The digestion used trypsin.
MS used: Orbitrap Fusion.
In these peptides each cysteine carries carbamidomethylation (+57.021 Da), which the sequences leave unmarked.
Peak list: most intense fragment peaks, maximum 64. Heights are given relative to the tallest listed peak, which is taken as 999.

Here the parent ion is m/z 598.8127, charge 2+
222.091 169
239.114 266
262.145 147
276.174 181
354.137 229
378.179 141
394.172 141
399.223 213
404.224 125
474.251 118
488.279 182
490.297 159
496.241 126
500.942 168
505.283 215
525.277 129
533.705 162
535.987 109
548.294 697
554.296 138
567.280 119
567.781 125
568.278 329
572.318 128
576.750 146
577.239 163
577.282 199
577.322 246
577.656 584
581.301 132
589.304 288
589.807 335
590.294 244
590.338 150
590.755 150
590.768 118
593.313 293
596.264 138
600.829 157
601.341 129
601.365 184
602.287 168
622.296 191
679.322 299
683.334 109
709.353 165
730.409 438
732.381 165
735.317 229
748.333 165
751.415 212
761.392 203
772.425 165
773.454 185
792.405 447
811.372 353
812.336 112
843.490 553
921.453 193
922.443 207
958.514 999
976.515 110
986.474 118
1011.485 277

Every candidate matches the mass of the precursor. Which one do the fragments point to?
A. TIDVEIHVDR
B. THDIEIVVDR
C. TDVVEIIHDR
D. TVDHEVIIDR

Option: B; peptide: THDIEIVVDR. Matches among the b and y ions: 1 for A, 10 for B, 1 for C and 1 for D.

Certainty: 0.99
Peak labels: 239.114: b2, 354.137: b3, 488.279: y4, 548.294: y9++, 589.807: prec-H2O++, 590.294: prec-NH3++, 596.264: b5, 601.365: y5, 709.353: b6, 730.409: y6, 843.490: y7, 958.514: y8